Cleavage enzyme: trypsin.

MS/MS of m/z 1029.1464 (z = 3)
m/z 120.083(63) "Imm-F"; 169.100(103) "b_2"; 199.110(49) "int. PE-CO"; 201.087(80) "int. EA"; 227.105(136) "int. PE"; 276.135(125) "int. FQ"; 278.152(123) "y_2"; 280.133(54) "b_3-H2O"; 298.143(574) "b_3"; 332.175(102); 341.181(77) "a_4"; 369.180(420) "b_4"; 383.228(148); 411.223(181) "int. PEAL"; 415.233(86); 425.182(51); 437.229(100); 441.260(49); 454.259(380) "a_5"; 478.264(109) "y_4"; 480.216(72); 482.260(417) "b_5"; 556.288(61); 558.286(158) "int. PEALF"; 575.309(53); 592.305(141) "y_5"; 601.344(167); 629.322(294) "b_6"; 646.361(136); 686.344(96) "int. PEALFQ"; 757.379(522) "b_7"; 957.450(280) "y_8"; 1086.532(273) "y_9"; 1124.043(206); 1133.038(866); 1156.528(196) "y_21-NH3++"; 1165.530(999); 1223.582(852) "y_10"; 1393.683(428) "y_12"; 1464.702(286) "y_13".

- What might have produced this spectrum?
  {"APEALFQPSFLGM(+15.99)ESAGIHETTYNSIMK": 0.98}

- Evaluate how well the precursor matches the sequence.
  Theoretical m/z = 1029.1597, thus error = -12.9 ppm.

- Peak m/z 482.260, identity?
  The peak at m/z 482.260 comes from b_5, that is, the first 5 residues (APEAL), charge 1+.